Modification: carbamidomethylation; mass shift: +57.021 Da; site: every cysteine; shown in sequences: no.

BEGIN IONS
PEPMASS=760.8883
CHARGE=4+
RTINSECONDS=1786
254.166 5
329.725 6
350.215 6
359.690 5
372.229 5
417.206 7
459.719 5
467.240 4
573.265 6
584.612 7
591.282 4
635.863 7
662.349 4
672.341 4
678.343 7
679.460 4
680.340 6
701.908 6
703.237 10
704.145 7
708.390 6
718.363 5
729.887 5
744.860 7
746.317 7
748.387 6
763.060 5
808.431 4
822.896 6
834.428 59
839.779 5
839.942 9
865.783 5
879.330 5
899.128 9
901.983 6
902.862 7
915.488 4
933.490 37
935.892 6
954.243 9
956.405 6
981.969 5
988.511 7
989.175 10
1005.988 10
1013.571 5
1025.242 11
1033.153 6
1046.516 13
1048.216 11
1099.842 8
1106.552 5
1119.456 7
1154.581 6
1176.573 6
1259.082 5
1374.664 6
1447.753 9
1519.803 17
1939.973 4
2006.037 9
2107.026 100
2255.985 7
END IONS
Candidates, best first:
1. YVRPGGGFVPNFQLFEKGDVN(+0.98)GEKEQK	15%
2. YVRPGGGFVPNFQLFEKGDVNGEKEQK as its M+1 isotope	15%
3. YVRPGGGFVPN(+0.98)FQLFEKGDVNGEKEQK	10%
4. YVRPGGGFVPNFQ(+0.98)LFEKGDVNGEKEQK	5%
Precursor neutral mass: 3039.524 Da
Identified fragments, assuming the first: 718.363: y6 | 359.690: y6(2+) | 417.206: y7(2+) | 1005.988: y17(2+) | 834.428: b8 | 933.490: b9 | 915.488: b9-18 | 988.511: b18-18(2+) | 1046.516: b19-17(2+) | 1374.664: b25-18(2+)

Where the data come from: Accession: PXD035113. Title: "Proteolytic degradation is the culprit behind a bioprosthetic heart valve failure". Sample origin: Homo sapiens. Proteolysis was carried out with trypsin. Data acquired on maXis.